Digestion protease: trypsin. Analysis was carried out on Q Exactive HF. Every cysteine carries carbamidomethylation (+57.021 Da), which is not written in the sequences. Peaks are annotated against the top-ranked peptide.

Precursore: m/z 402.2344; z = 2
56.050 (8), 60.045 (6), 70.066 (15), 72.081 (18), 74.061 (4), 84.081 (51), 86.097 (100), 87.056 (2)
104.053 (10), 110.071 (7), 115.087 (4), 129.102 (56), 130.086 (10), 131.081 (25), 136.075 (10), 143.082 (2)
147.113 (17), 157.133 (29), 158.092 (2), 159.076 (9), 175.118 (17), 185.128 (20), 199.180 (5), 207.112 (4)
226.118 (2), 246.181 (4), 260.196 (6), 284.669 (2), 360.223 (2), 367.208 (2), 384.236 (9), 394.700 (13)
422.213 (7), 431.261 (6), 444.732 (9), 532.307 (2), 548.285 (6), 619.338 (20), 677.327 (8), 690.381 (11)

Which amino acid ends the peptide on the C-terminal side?
Lysine [K].

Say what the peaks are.
| m/z | ion |
|---|---|
| 147.11 | y1 |
| 246.18 | y2 |
| 360.22 | y4 |
| 431.26 | y5 |
| 532.31 | y6 |
| 619.34 | y7 |
| 690.38 | y8 |
| 185.13 | b2 |
| 129.10 | y1-H2O |
| 130.09 | y1-NH3 |
| 157.13 | a2 |
| 131.08 | int AS-CO |
| 159.08 | int AS |
| 60.05 | immonium S |
| 72.08 | immonium V |
| 74.06 | immonium T |
| 84.08 | immonium K-NH3 |
| 86.10 | immonium L/I |

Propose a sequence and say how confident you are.
IASTAGGVK
Conf.: high

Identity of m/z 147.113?
That peak, m/z 147.113, is y1: the last residue (K), charge 1+.

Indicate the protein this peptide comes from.
E1 ubiquitin-activating enzyme (A0A7M7T829), residues 20 to 28.